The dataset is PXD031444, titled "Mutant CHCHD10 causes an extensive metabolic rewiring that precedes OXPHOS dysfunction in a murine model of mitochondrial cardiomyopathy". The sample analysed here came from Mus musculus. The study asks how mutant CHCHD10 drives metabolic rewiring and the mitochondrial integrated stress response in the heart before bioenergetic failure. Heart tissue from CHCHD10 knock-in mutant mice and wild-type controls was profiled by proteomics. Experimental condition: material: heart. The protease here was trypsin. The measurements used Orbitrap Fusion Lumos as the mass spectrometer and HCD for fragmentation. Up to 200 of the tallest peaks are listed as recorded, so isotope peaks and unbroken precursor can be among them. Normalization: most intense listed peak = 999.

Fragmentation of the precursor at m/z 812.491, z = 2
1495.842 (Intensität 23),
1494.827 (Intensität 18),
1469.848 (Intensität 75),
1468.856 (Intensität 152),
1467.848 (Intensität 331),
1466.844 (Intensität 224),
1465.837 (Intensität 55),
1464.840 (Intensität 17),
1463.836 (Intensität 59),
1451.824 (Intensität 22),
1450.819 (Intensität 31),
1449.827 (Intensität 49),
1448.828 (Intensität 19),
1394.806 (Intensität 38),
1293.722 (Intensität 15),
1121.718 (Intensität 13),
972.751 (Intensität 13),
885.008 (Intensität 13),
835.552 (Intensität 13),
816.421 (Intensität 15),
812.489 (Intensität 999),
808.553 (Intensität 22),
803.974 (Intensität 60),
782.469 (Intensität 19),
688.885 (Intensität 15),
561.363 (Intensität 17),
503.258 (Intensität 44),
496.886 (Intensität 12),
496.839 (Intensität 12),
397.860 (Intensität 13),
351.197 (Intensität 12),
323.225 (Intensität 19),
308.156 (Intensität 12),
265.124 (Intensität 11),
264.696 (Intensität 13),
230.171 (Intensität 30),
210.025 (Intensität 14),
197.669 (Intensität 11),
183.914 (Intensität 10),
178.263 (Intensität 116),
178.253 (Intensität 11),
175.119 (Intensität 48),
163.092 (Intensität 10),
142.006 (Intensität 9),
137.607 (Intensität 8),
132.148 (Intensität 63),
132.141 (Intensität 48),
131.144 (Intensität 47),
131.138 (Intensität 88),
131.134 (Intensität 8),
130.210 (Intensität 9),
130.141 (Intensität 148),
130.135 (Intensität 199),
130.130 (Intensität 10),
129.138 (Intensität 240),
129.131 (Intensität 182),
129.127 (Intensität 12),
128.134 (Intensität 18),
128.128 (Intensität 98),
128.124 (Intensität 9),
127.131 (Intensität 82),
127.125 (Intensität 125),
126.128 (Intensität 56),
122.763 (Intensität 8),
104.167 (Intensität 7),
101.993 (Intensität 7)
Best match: (tmtpro)-AK(tmtpro)LAEQAER
Probability correct: 95%
Matched intensity: 63%
Cleavages seen: 4 of 8
Precursor neutral mass: 1622.967 Da
Residues whose order the peaks leave open: A1-K2, L3-A4, Q6-E8
Explained peaks: 126.128 [reporter], 127.125 [reporter], 127.131 [reporter], 128.124 [reporter], 128.128 [reporter], 128.134 [reporter], 129.127 [reporter], 129.131 [reporter], 129.138 [reporter], 130.130 [reporter], 130.135 [reporter], 130.141 [reporter], 131.134 [reporter], 131.138 [reporter], 131.144 [reporter], 132.141 [reporter], 132.148 [reporter], 175.119 [y1], 496.839 [b4²⁺], 503.258 [y4], 561.363 [b5²⁺], 803.974 [precursor-NH3²⁺], 808.553 [b2], 812.489 [precursor²⁺], 816.421 [y7], 1121.718 [b5]